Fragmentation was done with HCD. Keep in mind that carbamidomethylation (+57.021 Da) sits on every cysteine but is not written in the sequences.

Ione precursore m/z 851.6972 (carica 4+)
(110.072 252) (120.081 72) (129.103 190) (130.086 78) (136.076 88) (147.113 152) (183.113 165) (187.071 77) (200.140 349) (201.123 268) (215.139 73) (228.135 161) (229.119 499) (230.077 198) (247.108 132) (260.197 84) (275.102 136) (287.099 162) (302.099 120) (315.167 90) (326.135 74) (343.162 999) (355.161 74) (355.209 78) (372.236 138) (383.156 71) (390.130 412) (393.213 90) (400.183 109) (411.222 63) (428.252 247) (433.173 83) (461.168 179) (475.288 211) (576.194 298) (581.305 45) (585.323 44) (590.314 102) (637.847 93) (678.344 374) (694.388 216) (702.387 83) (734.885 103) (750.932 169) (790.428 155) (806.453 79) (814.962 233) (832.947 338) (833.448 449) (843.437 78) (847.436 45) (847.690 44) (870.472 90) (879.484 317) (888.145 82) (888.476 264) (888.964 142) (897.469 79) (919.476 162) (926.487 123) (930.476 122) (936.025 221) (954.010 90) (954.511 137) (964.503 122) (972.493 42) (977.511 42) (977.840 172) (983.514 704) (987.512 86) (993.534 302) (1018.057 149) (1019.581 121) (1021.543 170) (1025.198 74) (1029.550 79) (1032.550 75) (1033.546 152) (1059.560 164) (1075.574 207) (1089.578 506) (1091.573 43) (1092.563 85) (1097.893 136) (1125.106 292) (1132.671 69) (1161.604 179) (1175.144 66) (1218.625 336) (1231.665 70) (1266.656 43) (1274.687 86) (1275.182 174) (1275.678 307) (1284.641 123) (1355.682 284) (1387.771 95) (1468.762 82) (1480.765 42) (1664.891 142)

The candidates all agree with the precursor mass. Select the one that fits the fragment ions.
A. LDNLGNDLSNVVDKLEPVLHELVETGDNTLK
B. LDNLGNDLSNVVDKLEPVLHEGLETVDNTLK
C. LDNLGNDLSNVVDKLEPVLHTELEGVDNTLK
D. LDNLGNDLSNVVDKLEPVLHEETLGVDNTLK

B (LDNLGNDLSNVVDKLEPVLHEGLETVDNTLK).

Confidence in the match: 99%
Assigned peaks: 147.113 [y1], 260.197 [y2], 475.288 [y4], 590.314 [y5], 790.428 [y7], 919.476 [y8], 1032.550 [y9], 1089.578 [y10], 1218.625 [y11], 1355.682 [y12], 678.344 [y12++], 1468.762 [y13], 734.885 [y13++], 1664.891 [y15], 832.947 [y15++], 897.469 [y16++], 954.010 [y17++], 1018.057 [y18++], 1075.574 [y19++], 1125.106 [y20++], 1231.665 [y22++], 1275.182 [y23++], 888.145 [y24+++], 926.487 [y25+++], 964.503 [y26+++], 983.514 [y27+++], 229.119 [b2], 343.162 [b3], 129.103 [y1-H2O], 130.086 [y1-NH3], 888.964 [y16-NH3++], 1266.656 [y23-NH3++], 326.135 [b3-NH3], 201.123 [a2], 315.167 [a3], 847.436 [precursor-NH3++++], 187.071 [int(EG)], 200.140 [int(NL-CO)], 215.139 [int(TL)], 228.135 [int(NL)], 230.077 [int(DN)], 287.099 [int(GND)], 400.183 [int(DNLG)], 110.072 [Imm-H], 833.448 [y15++ iso1], 847.690 [precursor-NH3++++ iso1], 954.511 [y17++ iso1], 1275.678 [y23++ iso1]